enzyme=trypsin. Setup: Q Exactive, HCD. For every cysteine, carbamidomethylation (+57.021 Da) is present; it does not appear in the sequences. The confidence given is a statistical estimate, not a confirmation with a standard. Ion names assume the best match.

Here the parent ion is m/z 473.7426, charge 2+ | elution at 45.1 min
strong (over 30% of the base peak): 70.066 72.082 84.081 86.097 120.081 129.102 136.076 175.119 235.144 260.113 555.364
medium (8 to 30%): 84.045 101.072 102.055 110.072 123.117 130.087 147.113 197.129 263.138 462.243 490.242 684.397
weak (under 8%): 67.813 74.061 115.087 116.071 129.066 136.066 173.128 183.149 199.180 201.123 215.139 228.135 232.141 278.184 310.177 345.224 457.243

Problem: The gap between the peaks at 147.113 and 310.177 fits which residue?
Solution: The interval measures 163.064 and matches tyrosine (Y), residue mass 163.063.

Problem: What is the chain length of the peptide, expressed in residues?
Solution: 7 residues long.

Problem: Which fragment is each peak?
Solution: [(84.045, "a1"), (84.081, "Imm-K-NH3"), (86.097, "Imm-L/I"), (101.072, "Imm-Q"), (110.072, "Imm-H"), (120.081, "Imm-F"), (129.102, "y1-H2O"), (130.087, "y1-NH3"), (136.076, "Imm-Y"), (147.113, "y1"), (197.129, "a2"), (310.177, "y2"), (457.243, "y3"), (462.243, "a4"), (490.242, "b4")]

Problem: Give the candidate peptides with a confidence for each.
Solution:
1. (pyro)-QLQHFYK 0.90

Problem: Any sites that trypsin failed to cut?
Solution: The peptide contains none.

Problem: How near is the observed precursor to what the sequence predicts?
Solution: The expected m/z is 473.7427, making the error -0.2 ppm.